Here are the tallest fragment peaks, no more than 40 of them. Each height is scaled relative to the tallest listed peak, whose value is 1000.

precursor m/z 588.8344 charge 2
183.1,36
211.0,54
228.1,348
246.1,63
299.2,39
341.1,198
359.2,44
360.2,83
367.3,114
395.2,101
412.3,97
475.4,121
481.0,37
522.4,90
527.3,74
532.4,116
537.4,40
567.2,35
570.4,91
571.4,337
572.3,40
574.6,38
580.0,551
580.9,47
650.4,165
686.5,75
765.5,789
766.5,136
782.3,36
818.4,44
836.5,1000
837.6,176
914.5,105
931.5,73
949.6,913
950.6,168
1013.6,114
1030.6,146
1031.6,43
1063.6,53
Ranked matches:
* LNLADQYLVK | 0.99
Modified residues: none; Theoretical neutral mass: 1175.6550 Da; Error: -0.7 ppm; Share of listed intensity explained: 83%; Bond coverage: 9 of 9; Neutral mass: 1175.654 Da; Order not shown by the fragments: none
Peak labels:
y7	836.5
y8	949.6
y6	765.5
p-18^2+	580.0
b2	228.1
b3	341.1
y7 isotope	837.6
y8 isotope	950.6
y5	650.4
b9	1030.6
y6 isotope	766.5
y8^2+	475.4
y9^2+	532.4
b9-17	1013.6
b8-17	914.5
b4-17	395.2
b4	412.3
y4	522.4
b5	527.3
y2	246.1
b2-17	211.0
y9	1063.6
y3	359.2
b9 isotope	1031.6

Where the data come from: Sample details: run type: fraction series; organism: Methanosaeta and Candidatus Velamenicoccus archaeovorus (enrichment culture); material: cells; medium: methanogenic medium with limonene as carbon source; extract: 10 000 S pellet (10kS cells); fraction: gel slice 01. Enzyme used for proteolysis: trypsin. The peptide ions were fragmented by CID; the mass spectrometer was LTQ Orbitrap Velos. Fragment masses are of low resolution, good to about 0.5 m/z.